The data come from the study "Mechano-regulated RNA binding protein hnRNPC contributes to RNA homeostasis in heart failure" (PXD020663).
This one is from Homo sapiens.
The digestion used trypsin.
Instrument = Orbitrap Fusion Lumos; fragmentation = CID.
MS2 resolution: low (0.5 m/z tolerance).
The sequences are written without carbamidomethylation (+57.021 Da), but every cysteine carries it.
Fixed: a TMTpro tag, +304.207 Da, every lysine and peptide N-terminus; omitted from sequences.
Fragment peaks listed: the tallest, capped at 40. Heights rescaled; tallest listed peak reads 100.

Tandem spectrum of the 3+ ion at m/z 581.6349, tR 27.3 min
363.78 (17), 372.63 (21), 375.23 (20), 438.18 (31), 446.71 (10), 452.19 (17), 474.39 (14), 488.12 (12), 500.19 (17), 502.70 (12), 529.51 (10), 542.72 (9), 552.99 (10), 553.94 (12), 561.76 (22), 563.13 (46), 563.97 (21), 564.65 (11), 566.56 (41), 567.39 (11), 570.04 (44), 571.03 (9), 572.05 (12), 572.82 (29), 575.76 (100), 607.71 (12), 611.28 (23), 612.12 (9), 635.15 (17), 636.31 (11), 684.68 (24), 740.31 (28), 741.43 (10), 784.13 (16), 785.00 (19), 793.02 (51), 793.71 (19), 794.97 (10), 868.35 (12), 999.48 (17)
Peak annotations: 375.23 = y3, 474.39 = y4, 611.28 = y5, 740.31 = y6, 868.35 = y7, 999.48 = y8, 500.19 = y8++, 607.71 = y10++, 372.63 = b4++, 438.18 = b5++, 502.70 = b6++, 566.56 = b7++, 785.00 = b11++, 575.76 = precursor-H2O+++, 612.12 = y5 13C, 741.43 = y6 13C
Peptide candidates:
#1 SHSQMQEHVSLR | 99%
Calculated monoisotopic mass: 1741.8854 Da; Explained intensity: 46%; Cleavages seen: 8 of 11; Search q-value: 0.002; Taxon: Homo sapiens; Termini: one end was not made by the enzyme; Order not fixed by the main ion series: S1-H2, S3-Q4, S10-L11